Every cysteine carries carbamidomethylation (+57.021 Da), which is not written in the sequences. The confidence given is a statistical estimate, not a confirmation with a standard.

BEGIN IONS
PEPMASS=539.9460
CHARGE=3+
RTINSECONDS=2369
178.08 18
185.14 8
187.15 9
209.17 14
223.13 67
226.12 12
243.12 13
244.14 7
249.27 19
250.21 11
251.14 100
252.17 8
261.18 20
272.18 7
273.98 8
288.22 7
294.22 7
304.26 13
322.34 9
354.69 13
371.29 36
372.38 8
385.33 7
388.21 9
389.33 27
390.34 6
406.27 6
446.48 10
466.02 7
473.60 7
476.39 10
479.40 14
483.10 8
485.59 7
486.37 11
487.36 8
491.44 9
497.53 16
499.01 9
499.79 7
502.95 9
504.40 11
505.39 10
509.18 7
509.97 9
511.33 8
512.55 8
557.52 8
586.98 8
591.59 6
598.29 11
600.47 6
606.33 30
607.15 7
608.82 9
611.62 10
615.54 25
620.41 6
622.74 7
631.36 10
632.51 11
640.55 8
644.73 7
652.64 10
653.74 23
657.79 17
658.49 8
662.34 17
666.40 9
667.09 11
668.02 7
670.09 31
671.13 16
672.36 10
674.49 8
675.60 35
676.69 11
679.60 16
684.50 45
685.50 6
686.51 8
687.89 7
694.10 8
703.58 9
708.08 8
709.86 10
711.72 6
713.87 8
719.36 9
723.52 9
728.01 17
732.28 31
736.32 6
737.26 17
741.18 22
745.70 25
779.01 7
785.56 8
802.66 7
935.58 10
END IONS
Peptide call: HLAGLGLTEAIDKNK and a calcium ion in place of two protons (+37.947 Da), position not fixed by the fragments
Chance of being right: 90%
Competing matches: -
Observed mass: 1616.816 Da
Assigned peaks:
  251.14 b2
  223.13 a2
  684.50 y13^2+
  371.29 y3-18
  389.33 y3
  615.54 b12^2+
  741.18 y14^2+
  261.18 y2
  662.34 b7
  679.60 b13^2+
  243.12 y2-18
  304.26 b3-18
  504.40 y4
  322.34 b3
  372.38 y3-18 M+1
  294.22 a3
  620.41 y11^2+
  390.34 y3 M+1

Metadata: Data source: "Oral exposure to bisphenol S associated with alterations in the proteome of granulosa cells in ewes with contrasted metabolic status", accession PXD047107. Organism: Ovis aries. Conditions of this sample: strain: Ile-de-France; material: granulosa cells from preovulatory follicles; fraction: gel band 3. The protease here was trypsin. Data acquired on LTQ Orbitrap Velos. Fragments were measured at unit resolution, so match them within 0.5 m/z.